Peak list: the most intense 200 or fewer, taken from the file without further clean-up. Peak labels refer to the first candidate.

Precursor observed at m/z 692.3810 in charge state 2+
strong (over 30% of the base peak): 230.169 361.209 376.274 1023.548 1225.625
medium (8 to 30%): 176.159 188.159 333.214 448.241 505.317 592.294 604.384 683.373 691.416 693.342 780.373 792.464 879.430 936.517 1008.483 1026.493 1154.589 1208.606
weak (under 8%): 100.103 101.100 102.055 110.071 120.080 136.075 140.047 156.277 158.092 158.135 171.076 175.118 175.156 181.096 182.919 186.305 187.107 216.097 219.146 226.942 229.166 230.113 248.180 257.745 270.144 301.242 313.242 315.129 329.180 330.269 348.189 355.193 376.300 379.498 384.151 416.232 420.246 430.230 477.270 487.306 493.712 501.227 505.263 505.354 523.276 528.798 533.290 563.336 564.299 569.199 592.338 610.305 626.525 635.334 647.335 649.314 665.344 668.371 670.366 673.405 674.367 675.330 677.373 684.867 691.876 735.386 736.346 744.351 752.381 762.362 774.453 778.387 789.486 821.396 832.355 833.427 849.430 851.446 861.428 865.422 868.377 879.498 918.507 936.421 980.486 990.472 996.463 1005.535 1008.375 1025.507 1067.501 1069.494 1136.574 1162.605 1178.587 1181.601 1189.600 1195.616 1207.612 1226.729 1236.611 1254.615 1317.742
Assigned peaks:
  230.169 cleaved tag
  376.274 y1
  361.209 b1
  1023.548 y8
  1008.483 b8
  780.373 b6
  505.317 y2
  333.214 a1
  683.373 precursor-H2O 2+
  448.241 b2
  936.517 y7
  604.384 y3
  592.294 b4
  792.464 y5
  505.263 b3
  861.428 b7-H2O
  762.362 b6-H2O
  420.246 a2
  564.299 a4
  980.486 a8
  752.381 a6
  675.330 b5-H2O
  1005.535 y8-H2O
  879.498 y6
  487.306 y2-H2O
  477.270 a3
  918.507 y7-H2O
  990.472 b8-H2O
  774.453 y5-H2O
  430.230 b2-H2O
  673.405 y4-H2O
  102.055 imm E
  187.107 SV internal
Likeliest peptide: [+229.1629]-MSGSTSVEK[+229.1629]
Reliability: secure
Chemical formula: C52[13C]8H104N12[15N]2O20S
Precursor error: -0.5 ppm
Backbone bonds with an ion: 7 of 8
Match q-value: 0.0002
Protein: Peptidase S1 domain-containing protein (NEMVEDRAFT_v1g25829, A7RW60)
Location: 64-72
Order taken from the database: T5-S6

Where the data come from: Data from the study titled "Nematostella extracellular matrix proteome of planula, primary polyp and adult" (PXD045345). Sample organism: Nematostella vectensis. The digest was prepared with trypsin. The mass spectrometer was Q Exactive.